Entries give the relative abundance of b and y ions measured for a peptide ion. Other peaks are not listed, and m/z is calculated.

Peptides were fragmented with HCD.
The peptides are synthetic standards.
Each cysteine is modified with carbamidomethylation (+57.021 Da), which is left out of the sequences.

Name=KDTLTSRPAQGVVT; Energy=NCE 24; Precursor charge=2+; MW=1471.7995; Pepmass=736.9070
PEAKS
120.066; 15 y1 / 219.134; 73 y2 / 244.129; 52 b2 / 345.177; 25 b3 / 458.261; 30 b4 / 503.282; 12 y5 / 549.799; 61 b10^2+ / 559.309; 22 b5 / 578.309; 82 b11^2+ / 627.844; 613 b12^2+
646.341; 12 b6 / 671.372; 51 y7 / 677.378; 999 b13^2+ / 802.442; 65 b7 / 827.473; 21 y8 / 914.505; 43 y9 / 970.532; 22 b9 / 1015.553; 85 y10 / 1098.590; 23 b10 / 1128.637; 29 y11
1155.612; 28 b11 / 1229.685; 75 y12 / 1254.680; 63 b12 / 1344.712; 92 y13
END

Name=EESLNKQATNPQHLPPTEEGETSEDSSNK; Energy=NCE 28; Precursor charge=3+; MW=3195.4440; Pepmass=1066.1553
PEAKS
147.113; 43 y1 / 259.092; 39 b2 / 261.156; 35 y2 / 346.124; 51 b3 / 348.188; 30 y3 / 435.220; 134 y4 / 550.247; 64 y5 / 670.826; 25 b12^2+ / 739.355; 389 b13^2+ / 755.313; 56 y14^2+
766.321; 33 y7 / 795.897; 419 b14^2+ / 803.839; 999 y15^2+ / 829.405; 25 b7 / 860.381; 43 y16^2+ / 867.369; 26 y8 / 900.442; 46 b8 / 1001.490; 35 b9 / 1041.467; 93 y19^2+ / 1053.433; 68 y10
1072.516; 29 b19^2+ / 1098.488; 62 y20^2+ / 1115.533; 115 b10 / 1149.012; 33 y21^2+ / 1165.548; 27 b21^2+ / 1182.476; 33 y11 / 1184.530; 51 y22^2+ / 1248.560; 36 y23^2+ / 1311.518; 23 y12 / 1340.644; 133 b12
1369.629; 38 y25^2+ / 1477.703; 35 b13 / 1509.619; 96 y14 / 1590.787; 201 b14 / 1606.672; 570 y15 / 1719.755; 32 y16
END

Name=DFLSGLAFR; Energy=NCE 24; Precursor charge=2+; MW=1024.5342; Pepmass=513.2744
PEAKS
175.119; 19 y1 / 263.103; 655 b2 / 322.187; 38 y2 / 325.685; 3 y6^2+ / 376.187; 152 b3 / 382.227; 73 y7^2+ / 393.224; 98 y3 / 455.761; 6 y8^2+ / 463.219; 58 b4 / 506.309; 56 y4
520.240; 12 b5 / 563.330; 340 y5 / 633.324; 14 b6 / 650.362; 999 y6 / 704.361; 6 b7 / 763.446; 543 y7 / 851.430; 1 b8
END

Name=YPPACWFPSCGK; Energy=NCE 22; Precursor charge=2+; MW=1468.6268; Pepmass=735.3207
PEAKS
204.134; 31 y2 / 261.123; 424 b2 / 429.213; 119 b4 / 451.197; 30 y4 / 548.250; 303 y5 / 589.244; 48 b5 / 605.263; 458 y10^2+ / 653.789; 999 y11^2+ / 695.318; 150 y6 / 775.323; 49 b6
881.397; 96 y7 / 922.392; 199 b7 / 1041.428; 57 y8 / 1209.518; 954 y10
END

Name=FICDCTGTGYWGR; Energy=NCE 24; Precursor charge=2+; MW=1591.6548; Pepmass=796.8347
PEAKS
175.119; 46 y1 / 232.140; 323 y2 / 261.160; 366 b2 / 418.220; 345 y3 / 421.190; 268 b3 / 529.230; 28 y9^2+ / 536.217; 134 b4 / 581.283; 112 y4 / 586.743; 5 y10^2+ / 638.305; 328 y5
666.758; 999 y11^2+ / 696.248; 59 b5 / 723.300; 120 y12^2+ / 739.352; 155 y6 / 796.374; 565 y7 / 854.317; 17 b7 / 897.421; 359 y8 / 955.365; 32 b8 / 1012.386; 16 b9 / 1057.452; 328 y9
1172.479; 477 y10 / 1175.450; 34 b10 / 1332.510; 813 y11 / 1361.529; 26 b11 / 1418.550; 6 b12 / 1445.594; 12 y12
END

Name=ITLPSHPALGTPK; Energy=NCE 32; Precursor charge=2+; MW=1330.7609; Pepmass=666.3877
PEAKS
147.113; 83 y1 / 215.139; 398 b2 / 244.166; 385 y2 / 342.208; 14 y7^2+ / 345.213; 23 y3 / 402.235; 54 y4 / 410.737; 171 y8^2+ / 425.276; 13 b4 / 454.253; 60 y9^2+ / 494.285; 96 b10^2+
502.780; 999 y10^2+ / 515.319; 38 y5 / 559.322; 356 y11^2+ / 586.356; 28 y6 / 609.846; 56 y12^2+ / 649.367; 47 b6 / 683.409; 706 y7 / 817.457; 16 b8 / 820.468; 91 y8 / 907.500; 125 y9
930.541; 15 b9 / 987.562; 60 b10 / 1004.552; 889 y10 / 1088.610; 52 b11 / 1117.636; 111 y11 / 1218.684; 28 y12
END

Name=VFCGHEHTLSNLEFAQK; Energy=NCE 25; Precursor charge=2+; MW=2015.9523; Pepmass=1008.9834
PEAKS
275.171; 376 y2 / 346.208; 407 y3 / 493.277; 665 y4 / 601.255; 422 b5 / 698.327; 531 b12^2+ / 730.298; 999 b6 / 762.849; 628 b13^2+ / 805.900; 451 y14^2+ / 836.383; 429 b14^2+ / 867.357; 402 b7
885.915; 461 y15^2+ / 935.931; 765 b16^2+ / 1081.488; 556 b9 / 1150.610; 479 y10 / 1287.669; 553 y11 / 1395.647; 474 b12 / 1524.690; 346 b13
END

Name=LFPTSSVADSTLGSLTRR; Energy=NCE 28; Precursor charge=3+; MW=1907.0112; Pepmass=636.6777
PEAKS
175.119; 19 y1 / 261.160; 95 b2 / 358.213; 2 b3 / 495.788; 59 y9^2+ / 553.302; 17 y10^2+ / 588.820; 63 y11^2+ / 638.354; 44 y12^2+ / 681.870; 73 y13^2+ / 725.386; 365 y14^2+ / 775.910; 245 y15^2+
803.430; 3 b8 / 824.437; 999 y16^2+ / 897.971; 10 y17^2+ / 990.569; 12 y9
END

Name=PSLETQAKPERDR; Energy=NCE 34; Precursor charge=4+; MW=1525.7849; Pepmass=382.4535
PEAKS
175.119; 634 y1 / 185.092; 168 b2 / 223.627; 50 y3^2+ / 290.146; 63 y2 / 298.176; 103 b3 / 336.675; 527 y5^2+ / 367.532; 68 y9^3+ / 400.722; 179 y6^2+ / 427.219; 156 b4 / 428.232; 56 b8^2+
436.241; 600 y7^2+ / 446.247; 33 y3 / 448.241; 51 y11^3+ / 500.270; 233 y8^2+ / 528.266; 56 b5 / 550.794; 721 y9^2+ / 615.315; 999 y10^2+ / 656.325; 104 b6 / 671.857; 48 y11^2+ / 672.342; 201 y5
END